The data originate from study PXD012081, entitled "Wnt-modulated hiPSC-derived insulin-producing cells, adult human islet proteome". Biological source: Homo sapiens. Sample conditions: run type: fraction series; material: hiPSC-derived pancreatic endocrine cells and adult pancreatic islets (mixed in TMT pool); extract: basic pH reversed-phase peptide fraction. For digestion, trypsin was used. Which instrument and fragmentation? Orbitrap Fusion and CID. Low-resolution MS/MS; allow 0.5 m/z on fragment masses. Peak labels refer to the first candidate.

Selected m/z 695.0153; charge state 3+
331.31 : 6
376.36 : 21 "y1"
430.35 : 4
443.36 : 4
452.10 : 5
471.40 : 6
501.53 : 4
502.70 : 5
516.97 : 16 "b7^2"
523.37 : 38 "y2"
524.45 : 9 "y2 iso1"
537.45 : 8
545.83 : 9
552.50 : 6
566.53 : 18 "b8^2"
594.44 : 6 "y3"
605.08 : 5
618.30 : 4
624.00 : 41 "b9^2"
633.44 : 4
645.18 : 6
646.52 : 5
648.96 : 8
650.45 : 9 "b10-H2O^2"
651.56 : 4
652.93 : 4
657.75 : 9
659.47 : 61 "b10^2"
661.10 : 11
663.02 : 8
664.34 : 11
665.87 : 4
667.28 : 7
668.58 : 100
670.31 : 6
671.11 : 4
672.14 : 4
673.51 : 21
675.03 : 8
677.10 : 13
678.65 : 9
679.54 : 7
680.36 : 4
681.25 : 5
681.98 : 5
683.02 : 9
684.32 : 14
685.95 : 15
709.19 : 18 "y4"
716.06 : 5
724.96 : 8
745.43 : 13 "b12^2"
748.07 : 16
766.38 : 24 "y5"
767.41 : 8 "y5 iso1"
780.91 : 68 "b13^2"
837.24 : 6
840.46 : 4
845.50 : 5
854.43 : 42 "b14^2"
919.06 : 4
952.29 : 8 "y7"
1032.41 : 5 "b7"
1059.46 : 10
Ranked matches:
* (+229.16)-HDAATC(+57.02)FVDAGN(+0.98)AFK(+229.16) (0.99)
PTMs: a TMT 6/10/11-plex tag on the N-terminus, carbamidomethylation on C6, deamidation on N12 and a TMT 6/10/11-plex tag on K15 | Theoretical neutral mass: 2082.0246 Da | Precursor mass error: -0.3 ppm | Share of listed intensity explained: 48% | Protein match: Alpha-soluble NSF attachment protein (NAPA, P54920) | Species: Homo sapiens | Order taken from the database: H1-F7